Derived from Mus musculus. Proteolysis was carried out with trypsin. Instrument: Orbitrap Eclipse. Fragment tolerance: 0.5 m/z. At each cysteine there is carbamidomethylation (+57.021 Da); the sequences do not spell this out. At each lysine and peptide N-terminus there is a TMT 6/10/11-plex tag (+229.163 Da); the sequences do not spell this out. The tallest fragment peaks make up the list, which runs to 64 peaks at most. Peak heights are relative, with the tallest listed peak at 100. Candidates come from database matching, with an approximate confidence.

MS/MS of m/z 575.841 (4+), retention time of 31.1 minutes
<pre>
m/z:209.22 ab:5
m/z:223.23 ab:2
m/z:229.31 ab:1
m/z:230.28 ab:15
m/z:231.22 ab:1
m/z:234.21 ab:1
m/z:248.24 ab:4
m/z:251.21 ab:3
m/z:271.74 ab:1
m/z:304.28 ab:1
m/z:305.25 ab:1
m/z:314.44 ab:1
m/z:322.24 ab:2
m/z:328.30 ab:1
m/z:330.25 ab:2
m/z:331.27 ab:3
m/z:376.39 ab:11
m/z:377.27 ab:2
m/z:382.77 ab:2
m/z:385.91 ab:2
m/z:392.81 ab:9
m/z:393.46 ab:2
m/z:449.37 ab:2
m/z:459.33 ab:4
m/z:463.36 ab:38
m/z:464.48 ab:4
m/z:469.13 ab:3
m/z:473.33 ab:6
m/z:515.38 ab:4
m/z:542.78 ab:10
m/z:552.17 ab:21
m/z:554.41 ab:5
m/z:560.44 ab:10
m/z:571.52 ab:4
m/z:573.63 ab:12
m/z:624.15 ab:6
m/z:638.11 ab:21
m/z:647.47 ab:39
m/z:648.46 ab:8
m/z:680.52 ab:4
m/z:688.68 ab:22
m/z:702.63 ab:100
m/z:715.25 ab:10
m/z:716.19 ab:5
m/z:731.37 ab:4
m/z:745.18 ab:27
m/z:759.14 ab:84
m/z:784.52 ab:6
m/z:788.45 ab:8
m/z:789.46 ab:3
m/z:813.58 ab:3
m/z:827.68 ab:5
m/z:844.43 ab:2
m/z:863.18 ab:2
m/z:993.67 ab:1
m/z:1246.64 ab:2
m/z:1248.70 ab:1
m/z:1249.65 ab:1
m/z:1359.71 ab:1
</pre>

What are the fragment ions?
{"b2²⁺": 230.28, "b1": 331.27, "y1": 376.39, "y1+i": 377.27, "y5²⁺": 392.81, "y6²⁺": 449.37, "b2": 459.33, "y2": 463.36, "y2+i": 464.48, "b10³⁺": 552.17, "b3": 560.44, "p-H2O⁴⁺": 571.52, "b6²⁺": 573.63, "b7²⁺": 638.11, "y4": 647.47, "y4+i": 648.46, "b8²⁺": 702.63, "b9²⁺": 759.14, "y5": 784.52, "b5": 788.45, "b5+i": 789.46, "b10²⁺": 827.68, "b11²⁺": 863.18}

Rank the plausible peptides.
TQTLDKEELHALSK, probability 99%

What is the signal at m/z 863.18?
The signal at m/z 863.18 is annotated b11²⁺: the first 11 residues (TQTLDKEELHA), charge 2+.

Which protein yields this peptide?
Polyamine deacetylase HDAC10 (Hdac10, Q6P3E7), residues 75 to 88.